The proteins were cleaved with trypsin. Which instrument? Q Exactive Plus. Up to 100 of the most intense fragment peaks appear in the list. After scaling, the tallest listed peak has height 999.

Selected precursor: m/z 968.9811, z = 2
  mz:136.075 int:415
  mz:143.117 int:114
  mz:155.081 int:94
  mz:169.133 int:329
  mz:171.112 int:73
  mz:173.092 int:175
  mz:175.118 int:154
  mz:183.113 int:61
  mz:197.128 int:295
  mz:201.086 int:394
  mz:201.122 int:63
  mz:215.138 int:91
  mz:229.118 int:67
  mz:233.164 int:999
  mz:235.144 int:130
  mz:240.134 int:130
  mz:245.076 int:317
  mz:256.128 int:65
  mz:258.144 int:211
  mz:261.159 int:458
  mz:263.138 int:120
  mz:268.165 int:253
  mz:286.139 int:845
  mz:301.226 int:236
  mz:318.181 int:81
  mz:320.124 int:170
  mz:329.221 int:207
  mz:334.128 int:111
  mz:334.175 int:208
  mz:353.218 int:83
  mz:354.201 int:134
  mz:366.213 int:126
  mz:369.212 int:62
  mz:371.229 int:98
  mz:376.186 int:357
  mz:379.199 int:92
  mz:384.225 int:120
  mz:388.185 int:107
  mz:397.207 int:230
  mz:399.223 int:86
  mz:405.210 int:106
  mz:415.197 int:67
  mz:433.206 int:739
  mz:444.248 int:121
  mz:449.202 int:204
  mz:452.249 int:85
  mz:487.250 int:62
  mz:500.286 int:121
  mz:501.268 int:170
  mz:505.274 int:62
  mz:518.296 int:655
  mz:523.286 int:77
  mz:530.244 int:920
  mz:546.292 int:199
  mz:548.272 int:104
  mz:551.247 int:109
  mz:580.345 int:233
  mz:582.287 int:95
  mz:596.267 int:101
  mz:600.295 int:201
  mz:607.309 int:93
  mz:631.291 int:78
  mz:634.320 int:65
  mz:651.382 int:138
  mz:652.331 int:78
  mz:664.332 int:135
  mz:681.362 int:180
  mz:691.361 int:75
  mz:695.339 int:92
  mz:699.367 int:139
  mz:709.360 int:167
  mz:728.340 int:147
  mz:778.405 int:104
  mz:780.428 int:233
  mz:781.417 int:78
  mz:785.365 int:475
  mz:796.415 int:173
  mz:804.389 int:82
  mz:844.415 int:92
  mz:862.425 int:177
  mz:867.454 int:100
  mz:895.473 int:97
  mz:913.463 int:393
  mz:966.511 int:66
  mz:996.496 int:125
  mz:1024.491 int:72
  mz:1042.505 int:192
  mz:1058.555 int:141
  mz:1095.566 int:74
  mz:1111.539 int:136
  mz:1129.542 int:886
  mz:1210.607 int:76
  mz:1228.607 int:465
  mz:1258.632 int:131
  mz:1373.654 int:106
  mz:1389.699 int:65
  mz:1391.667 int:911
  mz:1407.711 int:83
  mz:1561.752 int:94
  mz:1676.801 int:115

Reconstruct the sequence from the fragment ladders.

Precursor m/z 968.9811 at 2+ works out to 1935.948 Da neutral mass.

y series, C-terminal residue first, counted from water plus a proton (19.018):
y 334.128: +315.110 = maybe E + W; order not shown
y 530.244: +196.116 = maybe P + V; order not shown
y 631.291: +101.047 = T
y 728.340: +97.049 = P
y 785.365: +57.025 = G
y 913.463: +128.098 = K
y 1042.505: +129.042 = E
y 1129.542: +87.037 = S
y 1228.607: +99.065 = V
y 1391.667: +163.060 = Y
y 1676.801: +285.134 = maybe E + R, or V + W; order not shown
From the last y ion to the intact peptide (MH+): 260.15 = maybe F + L/I; order not shown

b ladder, read from the N-terminal end, beginning with a proton (1.007):
b2 261.159: +260.152 = maybe F + L/I; order not shown
b3 376.186: +115.027 = D
b4 433.206: +57.020 = G
b5 546.292: +113.086 = L/I
b6 709.360: +163.068 = Y
b 1024.491: +315.131 = maybe E + W; order not shown
b 1407.711: +383.220 = an unassigned stretch

Result: [260.152 Da]DGLYVSEKGPT[196.116 Da][315.110 Da], incomplete where a mass is shown. L stands for leucine or isoleucine, which have the same mass.

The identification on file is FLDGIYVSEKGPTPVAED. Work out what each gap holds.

FL weighs 260.152, for the gap of 260.152.
PV weighs 196.121, for the gap of 196.116.
AED weighs 315.107, for the gap of 315.110.
Total: 1935.947 Da calculated, 1935.948 Da from the precursor.

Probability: 99%
Peak labels: a2 (233.16), y5 (530.24), y13 (1391.67), y11 (1129.54), int LDG (286.14), b4 (433.21), a5 (518.30), y8 (785.37), y12 (1228.61), b2 (261.16), immonium Y (136.08), int AE (201.09), y9 (913.46), b3 (376.19), int PV-28 (169.13), y2-18 (245.08), int PV (197.13), int PVA (268.17), int PVAE (397.21), int EK (258.14), int GIY (334.18), int DGIY (449.20), b5 (546.29), y10 (1042.51), a6 (681.36), int AE-28 (173.09), b6 (709.36), y7 (728.34), y11-18 (1111.54), int YV-28 (235.14), int EK-18 (240.13), a9 (996.50), int VSEK (444.25), int YV (263.14), int KGPT (384.23), y16 (1676.80), int GI-28 (143.12), y3 (334.13), y13-18 (1373.65), a4 (405.21), int GP (155.08), y15 (1561.75), int LDGI (399.22), b13 (1407.71), y6 (631.29), y12-18 (1210.61), int GI (171.11), b9 (1024.49), int LD (229.12), b4-18 (415.20), b13-18 (1389.70), int GPT (256.13), int LD-28 (201.12), int TPVA (369.21)